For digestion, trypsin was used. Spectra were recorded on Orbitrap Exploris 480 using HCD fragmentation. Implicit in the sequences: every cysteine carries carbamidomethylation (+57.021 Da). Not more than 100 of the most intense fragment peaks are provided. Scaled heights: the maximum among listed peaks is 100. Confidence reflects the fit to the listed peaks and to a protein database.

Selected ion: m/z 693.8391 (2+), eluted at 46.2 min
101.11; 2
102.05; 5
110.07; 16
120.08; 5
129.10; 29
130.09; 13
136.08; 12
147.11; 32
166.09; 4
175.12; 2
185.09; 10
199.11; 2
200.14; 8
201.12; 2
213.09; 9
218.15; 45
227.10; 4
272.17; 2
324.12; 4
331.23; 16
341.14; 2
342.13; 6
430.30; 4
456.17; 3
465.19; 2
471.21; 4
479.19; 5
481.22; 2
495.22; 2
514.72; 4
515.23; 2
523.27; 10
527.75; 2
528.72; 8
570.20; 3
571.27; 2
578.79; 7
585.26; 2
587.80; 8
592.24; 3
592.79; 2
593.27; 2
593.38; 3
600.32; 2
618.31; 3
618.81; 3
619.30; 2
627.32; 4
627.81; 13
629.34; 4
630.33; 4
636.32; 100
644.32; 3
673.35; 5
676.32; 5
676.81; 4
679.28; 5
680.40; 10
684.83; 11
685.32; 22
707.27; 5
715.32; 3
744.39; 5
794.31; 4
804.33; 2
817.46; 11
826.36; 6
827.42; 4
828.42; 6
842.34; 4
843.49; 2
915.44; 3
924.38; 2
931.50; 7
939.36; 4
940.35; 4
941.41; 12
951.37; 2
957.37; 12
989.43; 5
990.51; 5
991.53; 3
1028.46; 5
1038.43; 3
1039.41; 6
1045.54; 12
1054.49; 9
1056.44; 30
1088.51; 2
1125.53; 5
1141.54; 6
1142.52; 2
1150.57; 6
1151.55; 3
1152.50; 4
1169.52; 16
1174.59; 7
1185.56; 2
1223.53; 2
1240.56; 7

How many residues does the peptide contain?
Number of residues: 12.

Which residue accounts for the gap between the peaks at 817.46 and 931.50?
That is a gap of 114.04, so it matches asparagine (N) (residue mass 114.04).

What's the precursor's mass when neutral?
Subtract 1.00728 from the m/z and multiply the result by 2: 1385.664 Da.

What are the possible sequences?
DPENNHSYVIAK
Reliability: very strong

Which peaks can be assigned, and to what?
| m/z | ion |
|---|---|
| 636.32 | y11^2+ |
| 218.15 | y2 |
| 147.11 | y1 |
| 1056.44 | b9 |
| 129.10 | y1-H2O |
| 685.32 | prec-NH3^2+ |
| 1169.52 | b10 |
| 110.07 | imm(H) |
| 331.23 | y3 |
| 627.81 | y11-NH3^2+ |
| 130.09 | y1-NH3 |
| 1045.54 | y9 |
| 957.37 | b8 |
| 136.08 | imm(Y) |
| 684.83 | prec-H2O^2+ |
| 817.46 | y7 |
| 523.27 | y9^2+ |
| 680.40 | y6 |
| 185.09 | a2 |
| 213.09 | b2 |
| 587.80 | y10^2+ |
| 528.72 | b9^2+ |
| 200.14 | y2-H2O |
| 931.50 | y8 |
| 1240.56 | b11 |
| 1174.59 | y10 |
| 578.79 | y10-H2O^2+ |
| 342.13 | b3 |
| 1039.41 | b9-NH3 |
| 102.05 | imm(E) |
| 479.19 | b8^2+ |
| 707.27 | b6 |
| 679.28 | a6 |
| 430.30 | y4 |
| 794.31 | b7 |
| 227.10 | internal-PE |
| 939.36 | b8-H2O |
| 627.32 | y11-H2O^2+ |
| 324.12 | b3-H2O |
| 1152.50 | b10-NH3 |
| 940.35 | b8-NH3 |
| 456.17 | b4 |
| 1038.43 | b9-H2O |
| 199.11 | internal-PE-CO |
| 585.26 | b10^2+ |
| 1223.53 | b11-NH3 |
| 201.12 | y2-NH3 |
| 341.14 | internal-PEN |
| 101.11 | imm(K) |